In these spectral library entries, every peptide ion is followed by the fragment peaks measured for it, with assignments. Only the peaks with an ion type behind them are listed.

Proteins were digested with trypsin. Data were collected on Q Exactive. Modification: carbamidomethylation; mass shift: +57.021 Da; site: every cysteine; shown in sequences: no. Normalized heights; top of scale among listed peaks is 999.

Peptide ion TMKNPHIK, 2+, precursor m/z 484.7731
110.072	225	Imm-H
129.103	999	y1-H2O
130.087	88	y1-NH3
147.113	271	y1
205.101	467	a2
242.188	55	y2-H2O
260.197	106	y2
348.203	110	internal PHI
349.161	52	internal NPH
397.257	264	y3
475.230	60	b4
494.310	665	y4
608.348	128	y5
736.447	311	y6
Chance of being right: 99%